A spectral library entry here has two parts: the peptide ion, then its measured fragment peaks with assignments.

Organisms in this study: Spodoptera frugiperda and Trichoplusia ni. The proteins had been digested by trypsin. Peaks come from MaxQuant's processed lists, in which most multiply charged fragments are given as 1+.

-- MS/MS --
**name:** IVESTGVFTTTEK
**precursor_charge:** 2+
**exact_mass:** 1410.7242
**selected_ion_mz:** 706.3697
m/z,intensità,assegnazione
127.087,13,
129.102,9,y1-H2O
130.087,6,y1-NH3
136.076,26,
147.113,11,y1
155.082,14,
157.134,8,
175.119,5,
185.129,5,
185.165,100,a2
201.124,8,int VE-CO
212.103,5,
213.160,42,b2
229.118,8,int VE
249.160,38,
258.145,13,y2-H2O
276.155,9,y2
277.155,17,
342.203,5,b3
377.206,12,y3
456.209,5,
459.242,7,
478.252,14,y4
579.300,16,y5
726.367,26,y6
853.478,10,
873.405,7,
882.457,16,y8
917.476,15,
950.532,21,
960.438,13,
983.504,9,y9
1007.554,6,
1014.530,36,
1024.436,8,
1070.540,22,y10
1073.524,14,
1137.522,7,
1181.569,7,y11-H2O
1199.580,24,y11
Estimated probability: 99%

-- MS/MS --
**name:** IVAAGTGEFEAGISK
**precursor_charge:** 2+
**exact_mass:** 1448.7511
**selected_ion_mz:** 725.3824
m/z,intensità,assegnazione
110.072,12,
129.102,18,y1-H2O
136.076,19,
147.113,15,y1
171.113,9,int VA
175.119,11,
180.102,15,
182.081,17,
185.165,100,a2
187.144,19,
191.085,13,
201.123,9,int IS
204.134,30,
213.160,69,b2
215.139,11,
219.080,11,
234.145,21,y2
253.118,11,
265.117,12,
284.197,35,b3
293.113,28,
301.152,11,int AAGT
319.161,43,
404.250,18,y4
432.245,27,
475.288,25,y5
604.332,10,y6
751.402,18,y7
818.379,10,
836.387,15,
917.447,25,
935.457,23,
937.464,24,y9
1043.487,10,
1048.542,16,
1077.521,16,y11-H2O
1095.530,23,y11
1107.490,12,
1166.568,10,y12
1237.605,22,y13
Estimated probability: 99%

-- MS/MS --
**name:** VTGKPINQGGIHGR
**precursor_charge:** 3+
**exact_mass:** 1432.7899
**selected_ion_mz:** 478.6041
m/z,intensità,assegnazione
110.072,66,Imm-H
115.086,9,
128.107,9,
129.102,100,
145.097,4,
147.112,4,
173.129,13,a2
175.119,14,y1
181.097,4,
183.149,18,
186.123,20,
201.124,6,b2
211.144,7,
213.087,7,
226.155,23,
232.141,9,y2
254.161,7,
267.889,6,
272.171,4,
287.171,4,int TGK
289.011,9,
325.187,4,int PIN
369.200,10,y3
401.212,4,
516.276,5,y10-NH3²⁺
571.284,11,
596.322,23,y6
596.807,6,
603.782,4,
648.344,11,
654.322,4,
724.382,4,y7
838.423,19,y8
1048.566,46,y10
1236.669,41,
1300.656,4,
1300.665,39,
1430.743,6,
1448.747,36,
1512.744,25,
Estimated probability: 99%

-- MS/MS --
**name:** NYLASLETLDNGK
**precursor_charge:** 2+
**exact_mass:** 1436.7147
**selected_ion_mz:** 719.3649
m/z,intensità,assegnazione
110.072,7,
120.081,8,
129.103,16,y1-H2O
130.087,8,y1-NH3
136.076,44,Imm-Y
146.060,9,
147.113,16,y1
169.097,8,
171.149,19,
173.129,7,int SL-CO
175.119,11,
187.108,10,y2-NH3
201.124,8,int SL
204.135,8,y2
215.103,12,
226.119,14,
233.092,15,
250.119,100,a2
256.094,8,
278.114,47,b2
318.178,22,y3
349.151,8,
373.186,8,b3-H2O
374.170,8,b3-NH3
391.198,42,b3
416.178,6,y4-NH3
431.262,6,
433.205,20,y4
546.289,11,y5
594.326,13,
647.337,16,y6
693.398,7,
758.364,6,y7-H2O
764.431,17,
776.379,12,y7
877.515,8,
889.465,7,y8
976.495,19,y9
1047.532,22,y10
1160.618,10,y11
Estimated probability: 99%